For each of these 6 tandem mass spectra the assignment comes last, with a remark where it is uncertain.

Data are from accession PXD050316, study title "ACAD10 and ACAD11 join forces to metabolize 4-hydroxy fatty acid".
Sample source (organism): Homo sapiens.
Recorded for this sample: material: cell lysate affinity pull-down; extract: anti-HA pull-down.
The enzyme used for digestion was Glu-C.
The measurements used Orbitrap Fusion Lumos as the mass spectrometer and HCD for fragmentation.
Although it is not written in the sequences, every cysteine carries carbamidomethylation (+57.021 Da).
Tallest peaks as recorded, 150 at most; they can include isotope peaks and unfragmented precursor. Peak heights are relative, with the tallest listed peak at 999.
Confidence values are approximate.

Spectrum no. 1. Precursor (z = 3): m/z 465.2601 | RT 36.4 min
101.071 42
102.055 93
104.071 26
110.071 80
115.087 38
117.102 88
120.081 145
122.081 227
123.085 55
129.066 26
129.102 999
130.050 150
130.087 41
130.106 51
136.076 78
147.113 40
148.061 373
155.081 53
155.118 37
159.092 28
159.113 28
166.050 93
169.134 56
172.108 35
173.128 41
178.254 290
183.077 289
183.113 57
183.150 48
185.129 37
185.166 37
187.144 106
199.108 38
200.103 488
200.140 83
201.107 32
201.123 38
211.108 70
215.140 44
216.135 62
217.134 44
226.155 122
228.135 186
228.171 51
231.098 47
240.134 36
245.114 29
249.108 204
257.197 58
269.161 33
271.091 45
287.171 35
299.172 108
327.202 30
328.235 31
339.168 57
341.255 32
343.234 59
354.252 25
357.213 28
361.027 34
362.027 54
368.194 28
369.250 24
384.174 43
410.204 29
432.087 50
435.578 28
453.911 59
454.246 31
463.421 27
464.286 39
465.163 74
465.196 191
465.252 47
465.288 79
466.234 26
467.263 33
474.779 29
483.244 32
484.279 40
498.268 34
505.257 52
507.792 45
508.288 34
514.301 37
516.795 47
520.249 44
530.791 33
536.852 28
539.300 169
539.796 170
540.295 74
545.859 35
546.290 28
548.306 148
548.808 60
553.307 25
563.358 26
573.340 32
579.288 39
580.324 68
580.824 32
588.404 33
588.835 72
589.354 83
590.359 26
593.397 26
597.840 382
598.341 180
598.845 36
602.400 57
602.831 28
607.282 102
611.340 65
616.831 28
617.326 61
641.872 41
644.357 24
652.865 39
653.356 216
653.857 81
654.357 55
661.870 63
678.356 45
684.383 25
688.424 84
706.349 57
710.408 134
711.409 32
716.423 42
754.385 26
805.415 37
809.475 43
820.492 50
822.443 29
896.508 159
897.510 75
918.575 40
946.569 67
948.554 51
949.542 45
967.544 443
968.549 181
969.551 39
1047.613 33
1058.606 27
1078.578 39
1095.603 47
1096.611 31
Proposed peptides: no confident match

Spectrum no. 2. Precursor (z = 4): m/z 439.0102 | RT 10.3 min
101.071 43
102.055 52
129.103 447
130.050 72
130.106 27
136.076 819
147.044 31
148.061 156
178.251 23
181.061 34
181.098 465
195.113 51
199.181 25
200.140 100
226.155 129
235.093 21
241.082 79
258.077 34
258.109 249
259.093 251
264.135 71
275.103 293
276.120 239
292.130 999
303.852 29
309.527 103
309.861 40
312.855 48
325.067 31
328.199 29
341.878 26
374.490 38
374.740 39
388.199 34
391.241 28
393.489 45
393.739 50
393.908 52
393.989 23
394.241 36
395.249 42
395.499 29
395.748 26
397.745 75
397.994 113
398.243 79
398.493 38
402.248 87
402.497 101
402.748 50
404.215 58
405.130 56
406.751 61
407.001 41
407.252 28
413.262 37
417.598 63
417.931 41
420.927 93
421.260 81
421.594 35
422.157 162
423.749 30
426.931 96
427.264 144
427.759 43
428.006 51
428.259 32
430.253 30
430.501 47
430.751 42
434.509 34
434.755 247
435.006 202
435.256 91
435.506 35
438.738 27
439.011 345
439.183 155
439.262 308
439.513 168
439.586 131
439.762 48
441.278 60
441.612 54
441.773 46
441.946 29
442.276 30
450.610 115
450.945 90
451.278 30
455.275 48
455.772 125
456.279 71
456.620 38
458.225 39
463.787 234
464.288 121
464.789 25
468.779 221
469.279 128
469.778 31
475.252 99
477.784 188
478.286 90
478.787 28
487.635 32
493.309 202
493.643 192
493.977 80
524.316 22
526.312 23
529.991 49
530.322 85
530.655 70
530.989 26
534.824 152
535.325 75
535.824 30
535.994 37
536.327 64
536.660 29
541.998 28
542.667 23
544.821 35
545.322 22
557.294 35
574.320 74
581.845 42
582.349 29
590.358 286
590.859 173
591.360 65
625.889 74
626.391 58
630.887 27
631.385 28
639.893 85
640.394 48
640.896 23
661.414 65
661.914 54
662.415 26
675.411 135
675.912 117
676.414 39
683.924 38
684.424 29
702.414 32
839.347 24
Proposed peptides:
#1 RAGKVRGQTPKVAKQE, near certain, 99%
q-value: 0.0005 | Specificity: one end was not made by the enzyme | Stretches of unproven order: R1-K4, V5-Q8
Fragment matches: 101.071: imm. Q, 102.055: imm. E, 130.050: y1-H2O, 148.061: y1, 258.109: y2-H2O, 259.093: y2-NH3, 276.120: y2, 328.199: int AKQ, 393.908: b11(3+), 394.241: b11(3+) 13C, 395.249: b4-H2O, 404.215: y3, 413.262: b4, 426.931: b12(3+), 427.264: b8(2+), 434.509: p-H2O(4+), 434.755: p-NH3(4+), 435.006: p-NH3(4+) 13C, 435.256: p-NH3(4+) 13C2, 435.506: p-NH3(4+) 13C3, 439.011: p(4+), 439.262: p(4+) 13C, 439.513: p(4+) 13C2, 439.762: p(4+) 13C3, 450.610: b13(3+), 450.945: b13(3+) 13C, 451.278: b13(3+) 13C2, 458.225: y4-NH3, 468.779: b9-H2O(2+), 469.279: b9-H2O(2+) 13C, 469.778: b9-H2O(2+) 13C2, 475.252: y4, 477.784: b9(2+), 478.286: b9(2+) 13C, 478.787: b9(2+) 13C2, 493.309: b14(3+), 493.643: b14(3+) 13C, 493.977: b14(3+) 13C2, 526.312: b10(2+), 535.994: b15(3+), 536.327: b15(3+) 13C, 536.660: b15(3+) 13C2, 557.294: y5-NH3, 574.320: y5, 581.845: b11-NH3(2+), 582.349: b11-NH3(2+) 13C, 590.358: b11(2+), 590.859: b11(2+) 13C, 591.360: b11(2+) 13C2, 630.887: b12-H2O(2+), 631.385: b12-NH3(2+), 639.893: b12(2+), 640.394: b12(2+) 13C, 640.896: b12(2+) 13C2, 675.411: b13(2+), 675.912: b13(2+) 13C, 676.414: b13(2+) 13C2, 702.414: y6

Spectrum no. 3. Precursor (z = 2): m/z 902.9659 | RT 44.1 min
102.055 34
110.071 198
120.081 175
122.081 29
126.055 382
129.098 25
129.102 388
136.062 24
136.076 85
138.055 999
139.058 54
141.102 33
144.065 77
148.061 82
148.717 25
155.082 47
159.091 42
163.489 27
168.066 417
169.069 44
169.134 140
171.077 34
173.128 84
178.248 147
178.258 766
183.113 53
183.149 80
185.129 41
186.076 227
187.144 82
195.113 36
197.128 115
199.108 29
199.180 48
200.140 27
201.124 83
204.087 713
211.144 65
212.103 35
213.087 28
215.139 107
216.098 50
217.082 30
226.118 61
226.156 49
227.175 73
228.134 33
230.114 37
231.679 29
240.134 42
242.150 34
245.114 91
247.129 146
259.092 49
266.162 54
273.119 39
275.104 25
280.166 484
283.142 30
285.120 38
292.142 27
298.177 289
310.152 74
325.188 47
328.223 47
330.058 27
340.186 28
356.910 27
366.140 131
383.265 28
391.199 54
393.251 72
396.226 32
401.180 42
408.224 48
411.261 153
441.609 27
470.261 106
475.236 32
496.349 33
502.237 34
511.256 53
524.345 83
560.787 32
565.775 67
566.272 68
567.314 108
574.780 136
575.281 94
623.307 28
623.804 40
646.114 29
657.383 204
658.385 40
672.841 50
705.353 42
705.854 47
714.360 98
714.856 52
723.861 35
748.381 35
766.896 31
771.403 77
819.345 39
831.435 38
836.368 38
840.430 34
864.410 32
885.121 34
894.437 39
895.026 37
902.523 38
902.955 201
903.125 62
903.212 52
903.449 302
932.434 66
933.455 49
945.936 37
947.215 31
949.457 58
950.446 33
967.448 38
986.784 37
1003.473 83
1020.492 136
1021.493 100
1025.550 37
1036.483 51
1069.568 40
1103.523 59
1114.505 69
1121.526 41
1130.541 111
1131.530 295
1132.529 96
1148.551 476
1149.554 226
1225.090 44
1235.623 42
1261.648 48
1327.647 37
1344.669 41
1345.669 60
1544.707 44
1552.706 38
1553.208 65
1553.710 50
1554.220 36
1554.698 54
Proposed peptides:
#1 QSGQKCFLAQPVTLLD, near certain, 99%
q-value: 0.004 | Specificity: one end was not made by the enzyme | Stretches of unproven order: Q1-S2, K5-F7, T13-L14, L15-D16
Fragment matches: 120.081: imm. F, 216.098: b2, 247.129: y2, 273.119: b3, 280.166: int PVT-H2O, 298.177: int PVT, 325.188: int QPV, 328.223: int TLL, 396.226: int AQPV, 401.180: b4, 411.261: int PVTL, 475.236: b8(2+), 502.237: b9-NH3(2+), 524.345: int PVTLL, 565.775: b10-H2O(2+), 566.272: b10-NH3(2+), 574.780: b10(2+), 575.281: b10(2+) 13C, 623.307: b11(2+), 623.804: b11(2+) 13C, 657.383: y6, 658.385: y6 13C, 672.841: b12(2+), 714.360: b13-H2O(2+), 714.856: b13-H2O(2+) 13C, 819.345: b7-NH3, 836.368: b7, 932.434: b8-NH3, 949.457: b8, 1003.473: b9-NH3, 1020.492: b9, 1021.493: b9 13C, 1130.541: b10-H2O, 1131.530: b10-NH3, 1132.529: b10-NH3 13C, 1148.551: b10, 1149.554: b10 13C, 1327.647: b12-NH3, 1344.669: b12, 1345.669: b12 13C

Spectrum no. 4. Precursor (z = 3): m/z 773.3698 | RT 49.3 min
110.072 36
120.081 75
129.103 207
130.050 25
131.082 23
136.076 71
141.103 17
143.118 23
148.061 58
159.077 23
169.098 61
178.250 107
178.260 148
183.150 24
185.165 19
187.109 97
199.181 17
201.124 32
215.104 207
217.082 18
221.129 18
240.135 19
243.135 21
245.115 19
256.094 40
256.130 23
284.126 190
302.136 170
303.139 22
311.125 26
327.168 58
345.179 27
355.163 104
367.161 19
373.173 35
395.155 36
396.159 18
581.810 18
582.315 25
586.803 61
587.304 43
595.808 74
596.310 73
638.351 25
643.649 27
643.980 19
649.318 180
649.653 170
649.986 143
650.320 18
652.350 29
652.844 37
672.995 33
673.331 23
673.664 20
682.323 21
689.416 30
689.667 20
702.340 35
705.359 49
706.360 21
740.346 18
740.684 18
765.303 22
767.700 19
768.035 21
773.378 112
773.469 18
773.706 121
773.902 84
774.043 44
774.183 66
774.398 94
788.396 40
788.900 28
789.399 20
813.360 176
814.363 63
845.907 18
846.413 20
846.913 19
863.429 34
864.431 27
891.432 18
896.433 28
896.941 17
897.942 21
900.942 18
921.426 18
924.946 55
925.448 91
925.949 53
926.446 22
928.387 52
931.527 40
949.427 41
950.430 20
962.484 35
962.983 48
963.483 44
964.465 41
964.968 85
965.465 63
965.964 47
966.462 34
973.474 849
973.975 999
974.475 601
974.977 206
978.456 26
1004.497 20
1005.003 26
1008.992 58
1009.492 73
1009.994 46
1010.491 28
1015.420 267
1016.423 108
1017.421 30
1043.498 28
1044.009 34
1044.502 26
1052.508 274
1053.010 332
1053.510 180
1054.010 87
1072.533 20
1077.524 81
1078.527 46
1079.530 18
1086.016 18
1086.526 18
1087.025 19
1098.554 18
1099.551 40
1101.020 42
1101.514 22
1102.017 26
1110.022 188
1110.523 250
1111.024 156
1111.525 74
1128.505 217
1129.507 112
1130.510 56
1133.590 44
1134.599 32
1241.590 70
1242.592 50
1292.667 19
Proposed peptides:
#1 VDSAPGTDLAKILSDMRSQYE plus a sodium ion in place of a proton (+21.982 Da), site not determined, very likely, 90%
Fragment matches: 130.050: y1-H2O, 131.082: int SA-CO, 136.076: imm. Y, 141.103: int AP-CO, 148.061: y1, 159.077: int SA, 169.098: int AP, 187.109: a2, 201.124: int LS, 215.104: b2, 256.130: int SAP, 284.126: b3-H2O, 302.136: b3, 303.139: b3 13C, 311.125: y2, 327.168: int APGT, 345.179: a4, 355.163: b4-H2O, 373.173: b4, 586.803: b12-H2O(2+), 587.304: b12-H2O(2+) 13C, 595.808: b12(2+), 596.310: b12(2+) 13C, 652.350: b13(2+), 672.995: y18(3+), 673.331: y18(3+) 13C, 673.664: y18(3+) 13C2, 682.323: y5, 740.346: y20(3+), 740.684: y20(3+) 13C, 765.303: b8, 773.378: p(3+), 773.706: p(3+) 13C, 774.043: p(3+) 13C2, 813.360: y6, 814.363: y6 13C, 845.907: y14(2+), 846.413: y14(2+) 13C, 846.913: y14(2+) 13C2, 896.433: y15(2+), 896.941: y15(2+) 13C, 924.946: y16(2+), 925.448: y16(2+) 13C, 925.949: y16(2+) 13C2, 926.446: y16(2+) 13C3, 928.387: y7, 949.427: b10, 950.430: b10 13C, 964.465: y17-H2O(2+), 964.968: y17-NH3(2+), 965.465: y17-NH3(2+) 13C, 965.964: y17-NH3(2+) 13C2, 966.462: y17-NH3(2+) 13C3, 973.474: y17(2+), 973.975: y17(2+) 13C, 974.475: y17(2+) 13C2, 974.977: y17(2+) 13C3, 1004.497: b19(2+), 1005.003: b19(2+) 13C, 1008.992: y18(2+), 1009.492: y18(2+) 13C, 1009.994: y18(2+) 13C2, 1010.491: y18(2+) 13C3, 1015.420: y8, 1016.423: y8 13C, 1017.421: y8 13C2, 1043.498: y19-H2O(2+), 1044.009: y19-H2O(2+) 13C, 1044.502: y19-H2O(2+) 13C2, 1052.508: y19(2+), 1053.010: y19(2+) 13C, 1053.510: y19(2+) 13C2, 1054.010: y19(2+) 13C3, 1077.524: b11, 1078.527: b11 13C, 1079.530: b11 13C2, 1101.020: y20-H2O(2+), 1101.514: y20-H2O(2+) 13C, 1102.017: y20-H2O(2+) 13C2, 1110.022: y20(2+), 1110.523: y20(2+) 13C, 1111.024: y20(2+) 13C2, 1111.525: y20(2+) 13C3, 1128.505: y9, 1129.507: y9 13C, 1130.510: y9 13C2, 1241.590: y10, 1242.592: y10 13C

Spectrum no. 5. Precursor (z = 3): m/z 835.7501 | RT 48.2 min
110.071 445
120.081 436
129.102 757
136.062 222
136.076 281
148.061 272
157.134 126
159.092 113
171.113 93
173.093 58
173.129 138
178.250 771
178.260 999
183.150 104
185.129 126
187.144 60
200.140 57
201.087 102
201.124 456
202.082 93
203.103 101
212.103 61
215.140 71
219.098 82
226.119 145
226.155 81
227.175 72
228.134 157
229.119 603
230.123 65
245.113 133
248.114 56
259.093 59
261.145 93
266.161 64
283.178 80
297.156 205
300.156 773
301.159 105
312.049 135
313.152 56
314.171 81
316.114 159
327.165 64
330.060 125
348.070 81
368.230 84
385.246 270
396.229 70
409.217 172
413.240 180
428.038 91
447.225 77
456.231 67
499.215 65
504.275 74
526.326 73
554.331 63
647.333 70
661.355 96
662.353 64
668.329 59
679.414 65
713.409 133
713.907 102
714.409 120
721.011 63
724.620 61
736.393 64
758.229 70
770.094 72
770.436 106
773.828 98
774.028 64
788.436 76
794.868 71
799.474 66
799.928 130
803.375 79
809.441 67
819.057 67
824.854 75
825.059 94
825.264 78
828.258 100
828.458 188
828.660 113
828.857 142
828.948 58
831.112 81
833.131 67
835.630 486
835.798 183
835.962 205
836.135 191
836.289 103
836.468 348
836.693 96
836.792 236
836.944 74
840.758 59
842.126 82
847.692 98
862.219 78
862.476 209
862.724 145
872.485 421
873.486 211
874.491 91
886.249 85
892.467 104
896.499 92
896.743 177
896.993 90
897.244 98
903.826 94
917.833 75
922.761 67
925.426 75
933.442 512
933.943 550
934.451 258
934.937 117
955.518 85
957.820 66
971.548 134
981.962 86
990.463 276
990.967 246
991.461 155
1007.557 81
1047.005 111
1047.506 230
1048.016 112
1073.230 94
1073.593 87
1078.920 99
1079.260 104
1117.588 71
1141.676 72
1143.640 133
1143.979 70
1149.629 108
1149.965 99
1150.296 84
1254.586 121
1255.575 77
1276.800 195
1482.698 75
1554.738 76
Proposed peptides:
#1 VEAIINPTNADIDLKDDLGNTLE and a sodium ion in place of a proton (+21.982 Da), position not fixed by the fragments, toss-up, 40%
#2 another sequence or form, toss-up, 60%
Fragment matches: 148.061: y1, 201.124: a2, 229.119: b2, 230.123: b2 13C, 261.145: y2, 300.156: b3, 301.159: b3 13C, 313.152: int NPT, 314.171: int EAI, 385.246: a4, 413.240: b4, 499.215: int PTNAD, 526.326: b5, 933.442: y17(2+), 933.943: y17(2+) 13C, 934.451: y17(2+) 13C2, 990.463: y18(2+), 990.967: y18(2+) 13C, 991.461: y18(2+) 13C2, 1047.005: y19(2+), 1047.506: y19(2+) 13C, 1048.016: y19(2+) 13C2, 1254.586: y11, 1482.698: y13

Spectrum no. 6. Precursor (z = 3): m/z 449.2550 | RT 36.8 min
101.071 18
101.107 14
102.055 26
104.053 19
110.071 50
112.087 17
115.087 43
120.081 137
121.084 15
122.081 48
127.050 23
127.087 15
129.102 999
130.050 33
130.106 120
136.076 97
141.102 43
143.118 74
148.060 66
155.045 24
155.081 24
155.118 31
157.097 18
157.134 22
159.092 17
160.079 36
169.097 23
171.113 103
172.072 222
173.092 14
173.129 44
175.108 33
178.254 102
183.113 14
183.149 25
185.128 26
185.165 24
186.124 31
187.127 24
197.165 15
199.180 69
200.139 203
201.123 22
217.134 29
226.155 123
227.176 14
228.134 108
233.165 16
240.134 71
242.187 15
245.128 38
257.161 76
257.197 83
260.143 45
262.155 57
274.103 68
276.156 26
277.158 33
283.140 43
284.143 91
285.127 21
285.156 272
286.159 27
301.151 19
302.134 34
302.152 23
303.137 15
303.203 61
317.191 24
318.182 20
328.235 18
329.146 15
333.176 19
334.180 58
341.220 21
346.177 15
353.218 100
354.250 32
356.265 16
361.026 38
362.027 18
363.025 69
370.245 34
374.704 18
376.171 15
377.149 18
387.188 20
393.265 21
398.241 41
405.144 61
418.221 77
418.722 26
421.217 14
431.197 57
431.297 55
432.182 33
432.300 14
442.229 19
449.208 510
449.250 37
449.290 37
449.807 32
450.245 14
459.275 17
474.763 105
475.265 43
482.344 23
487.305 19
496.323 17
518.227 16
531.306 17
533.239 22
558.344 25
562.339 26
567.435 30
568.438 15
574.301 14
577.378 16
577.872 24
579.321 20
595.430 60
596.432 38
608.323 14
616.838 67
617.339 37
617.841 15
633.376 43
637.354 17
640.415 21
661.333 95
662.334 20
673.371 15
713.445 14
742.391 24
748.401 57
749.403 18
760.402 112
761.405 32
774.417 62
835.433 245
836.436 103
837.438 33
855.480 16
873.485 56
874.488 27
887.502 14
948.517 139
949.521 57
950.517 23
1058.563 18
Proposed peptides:
#1 IGNIISDAMKKVG, near certain, 99%
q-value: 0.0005 | Specificity: one end was not made by the enzyme | Stretches of unproven order: V12-G13
Fragment matches: 101.107: imm. K, 104.053: imm. M, 143.118: a2, 157.097: y2-H2O, 171.113: b2, 175.108: y2, 257.161: a3, 274.103: int SDA, 285.156: b3, 286.159: b3 13C, 303.203: y3, 317.191: y6(2+), 341.220: int NII, 356.265: int KKV, 370.245: a4, 374.704: y7(2+), 387.188: int ISDA, 398.241: b4, 405.144: int SDAM, 418.221: y8(2+), 418.722: y8(2+) 13C, 431.297: y4, 432.300: y4 13C, 459.275: int AMKK, 474.763: y9(2+), 475.265: y9(2+) 13C, 487.305: int MKKV, 531.306: y10(2+), 562.339: y5, 579.321: y11-H2O(2+), 608.323: y12-NH3(2+), 616.838: y12(2+), 617.339: y12(2+) 13C, 617.841: y12(2+) 13C2, 633.376: y6, 748.401: y7, 749.403: y7 13C, 835.433: y8, 836.436: y8 13C, 837.438: y8 13C2, 948.517: y9, 949.521: y9 13C, 950.517: y9 13C2